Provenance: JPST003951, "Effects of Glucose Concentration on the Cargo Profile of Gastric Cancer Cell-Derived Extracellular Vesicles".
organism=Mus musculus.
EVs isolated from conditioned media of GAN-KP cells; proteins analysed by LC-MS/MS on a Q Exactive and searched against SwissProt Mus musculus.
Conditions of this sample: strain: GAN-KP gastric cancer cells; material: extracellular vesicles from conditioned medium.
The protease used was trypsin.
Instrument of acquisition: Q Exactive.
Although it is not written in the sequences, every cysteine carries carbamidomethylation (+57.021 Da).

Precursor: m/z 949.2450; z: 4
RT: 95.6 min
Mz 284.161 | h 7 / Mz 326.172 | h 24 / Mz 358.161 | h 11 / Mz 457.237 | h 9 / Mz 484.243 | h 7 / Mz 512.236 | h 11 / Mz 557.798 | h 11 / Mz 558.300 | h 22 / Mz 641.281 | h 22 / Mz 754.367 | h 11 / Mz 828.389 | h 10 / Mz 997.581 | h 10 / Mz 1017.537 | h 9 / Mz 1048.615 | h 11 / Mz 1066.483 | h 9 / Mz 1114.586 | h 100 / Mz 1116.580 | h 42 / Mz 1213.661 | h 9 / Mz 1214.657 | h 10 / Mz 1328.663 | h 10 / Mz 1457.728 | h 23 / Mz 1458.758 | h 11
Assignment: TVTAWDTAIAPLDGEELIVEVLEDVPLTMHNFVR
Reliability: weak
Peak assignments: y(9) at 1114.59; internal-PLD at 326.17; y(12) at 1457.73; internal-PLDGEE at 641.28; y(9)²⁺ at 557.80; internal-LED at 358.16; internal-PLDGE at 512.24; y(10)+i at 1214.66; b(8)-H2O at 828.39; y(10) at 1213.66; y(8) at 1017.54; b(3)-H2O at 284.16